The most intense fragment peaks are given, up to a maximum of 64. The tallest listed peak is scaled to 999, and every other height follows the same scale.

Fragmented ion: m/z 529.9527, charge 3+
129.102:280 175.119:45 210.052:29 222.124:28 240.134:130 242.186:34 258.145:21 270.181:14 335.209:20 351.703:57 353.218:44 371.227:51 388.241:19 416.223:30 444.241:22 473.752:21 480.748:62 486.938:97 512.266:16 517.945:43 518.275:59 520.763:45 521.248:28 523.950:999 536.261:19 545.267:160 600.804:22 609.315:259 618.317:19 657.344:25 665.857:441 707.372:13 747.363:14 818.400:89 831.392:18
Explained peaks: 175.119 -> y1 +R, 388.241 -> y3 +GR, 351.703 -> y6^2 +NTV, 416.223 -> y7^2 +E, 480.748 -> y8^2 +E, 545.267 -> y9^2 +E, 609.315 -> y10^2 +K, 665.857 -> y11^2 +L, 444.241 -> y11^3, 486.938 -> y12^3 +K, 258.145 -> b2 +EK, 371.227 -> b3 +L, 600.804 -> b10^2, 707.372 -> b12^2 +GR, 536.261 -> y9-H2O^2, 657.344 -> y11-NH3^2, 240.134 -> b2-H2O, 353.218 -> b3-H2O, 523.950 -> parent-H2O^3, 242.186 -> internal KL
Match: EKLKEEENTVGRR
Match probability: 99%
Mods: none; Elemental formula: C65H114N22O24; Theoretical neutral mass: 1586.8376 Da; Explained intensity: 78%; Cleavages seen: 9 of 12

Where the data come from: This one is from Homo sapiens. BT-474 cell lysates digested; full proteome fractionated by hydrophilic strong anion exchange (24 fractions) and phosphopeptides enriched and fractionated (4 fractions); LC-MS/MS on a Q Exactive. The enzyme used for digestion was trypsin. Precursor fragmentation: HCD.